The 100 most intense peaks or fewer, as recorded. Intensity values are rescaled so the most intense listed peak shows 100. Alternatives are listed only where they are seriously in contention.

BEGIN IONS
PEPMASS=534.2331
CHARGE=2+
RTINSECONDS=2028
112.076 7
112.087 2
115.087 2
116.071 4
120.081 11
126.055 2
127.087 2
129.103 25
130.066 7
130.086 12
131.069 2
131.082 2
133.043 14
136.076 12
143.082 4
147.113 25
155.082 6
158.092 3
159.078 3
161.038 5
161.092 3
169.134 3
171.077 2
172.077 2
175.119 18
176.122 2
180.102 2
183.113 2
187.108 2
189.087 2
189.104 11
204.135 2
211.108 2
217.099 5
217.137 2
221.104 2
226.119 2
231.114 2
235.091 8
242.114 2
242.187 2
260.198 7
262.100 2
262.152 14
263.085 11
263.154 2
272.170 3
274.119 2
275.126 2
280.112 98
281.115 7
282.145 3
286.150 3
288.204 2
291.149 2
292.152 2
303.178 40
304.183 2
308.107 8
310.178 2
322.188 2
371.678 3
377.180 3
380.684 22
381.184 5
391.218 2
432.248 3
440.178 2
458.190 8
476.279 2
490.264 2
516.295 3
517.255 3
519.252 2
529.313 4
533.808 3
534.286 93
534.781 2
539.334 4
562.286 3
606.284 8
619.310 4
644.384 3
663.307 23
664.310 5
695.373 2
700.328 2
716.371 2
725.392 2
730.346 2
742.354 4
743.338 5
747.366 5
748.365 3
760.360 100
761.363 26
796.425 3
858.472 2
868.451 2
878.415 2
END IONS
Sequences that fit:
* C(+57.02)FPGSTDQR: 99%
PTMs: carbamidomethylation on C1; Elemental formula: C43H66N14O16S; Monoisotopic mass: 1066.4502 Da; Precursor mass error: +1.4 ppm; Bond coverage: 6 of 8; Precursor neutral mass: 1066.452 Da; Residues whose order the peaks leave open: C1-F2, T6-D7
Peak annotations:
175.12 y1
303.18 y2
519.25 y4
606.28 y5
663.31 y6
760.36 y7
380.68 y7++
308.11 b2
158.09 y1-NH3
286.15 y2-NH3
742.35 y7-H2O
743.34 y7-NH3
371.68 y7-H2O++
133.04 a1
280.11 a2
127.09 internal PG-CO
155.08 internal PG
161.09 internal ST-CO
171.08 internal ST-H2O
189.09 internal ST
242.11 internal PGS
458.19 internal PGSTD
112.09 Imm-R-NH3
120.08 Imm-F
176.12 y1 isotope
281.12 a2 isotope
304.18 y2 isotope
381.18 y7++ isotope
664.31 y6 isotope
761.36 y7 isotope

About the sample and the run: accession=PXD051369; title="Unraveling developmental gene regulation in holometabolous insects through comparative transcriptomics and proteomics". Biological source: Bombyx mori. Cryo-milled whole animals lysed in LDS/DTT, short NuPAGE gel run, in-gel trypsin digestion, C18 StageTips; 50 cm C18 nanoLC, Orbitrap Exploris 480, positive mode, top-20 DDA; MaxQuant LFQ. Sample details: material: whole animal; time: pupa, day 3 post-pupation; stage: pupa. The proteins underwent trypsin digestion. Instrument used: Orbitrap Exploris 480. Fragmentation used: HCD.